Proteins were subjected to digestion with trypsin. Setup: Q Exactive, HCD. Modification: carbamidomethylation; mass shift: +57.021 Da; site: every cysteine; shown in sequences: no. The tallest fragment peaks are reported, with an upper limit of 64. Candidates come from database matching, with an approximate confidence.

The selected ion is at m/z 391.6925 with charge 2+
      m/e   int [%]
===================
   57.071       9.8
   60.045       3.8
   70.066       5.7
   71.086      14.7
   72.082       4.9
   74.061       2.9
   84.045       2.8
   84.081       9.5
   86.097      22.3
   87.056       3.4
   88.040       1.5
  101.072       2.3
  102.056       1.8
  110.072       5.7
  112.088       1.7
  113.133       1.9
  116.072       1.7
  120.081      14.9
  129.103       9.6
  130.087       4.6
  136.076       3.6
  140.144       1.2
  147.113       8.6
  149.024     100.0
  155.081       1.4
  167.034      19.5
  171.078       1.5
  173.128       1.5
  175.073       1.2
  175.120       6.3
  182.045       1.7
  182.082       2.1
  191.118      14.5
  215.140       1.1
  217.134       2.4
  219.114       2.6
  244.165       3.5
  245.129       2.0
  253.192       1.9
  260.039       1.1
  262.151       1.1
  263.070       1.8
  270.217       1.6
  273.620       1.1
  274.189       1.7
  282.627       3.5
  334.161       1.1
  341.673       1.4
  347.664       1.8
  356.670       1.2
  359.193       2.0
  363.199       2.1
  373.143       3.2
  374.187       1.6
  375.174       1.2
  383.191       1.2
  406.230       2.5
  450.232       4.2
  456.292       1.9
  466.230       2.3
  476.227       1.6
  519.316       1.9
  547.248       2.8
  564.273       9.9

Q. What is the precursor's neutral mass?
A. 781.370 Da, found by subtracting 1.00728 from the m/z and multiplying the difference by 2.

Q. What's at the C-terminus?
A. Arginine (R).

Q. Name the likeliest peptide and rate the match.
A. AFNSTSR
Reliability: almost certain, 99%
Competing matches: n/a

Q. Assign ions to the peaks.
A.
mz,ion
60.05,immonium S
74.06,immonium T
87.06,immonium N
112.09,immonium R-NH3
120.08,immonium F
175.12,y(1)
191.12,a(2)
219.11,b(2)
262.15,y(2)
347.66,y(6)-NH3 2+
363.20,y(3)
450.23,y(4)
547.25,y(5)-NH3
564.27,y(5)

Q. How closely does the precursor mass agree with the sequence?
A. The calculated m/z is 391.6932, so the error is -1.8 ppm.

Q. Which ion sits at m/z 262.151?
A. The annotation at m/z 262.151 is y(2), which stands for the last 2 residues (SR), charge 1+.

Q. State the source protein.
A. 3-hydroxy-3-methylglutaryl-coenzyme A reductase 1 (HMG1, P12683), residues 776 to 782; it is shared, with other genes numbering 1.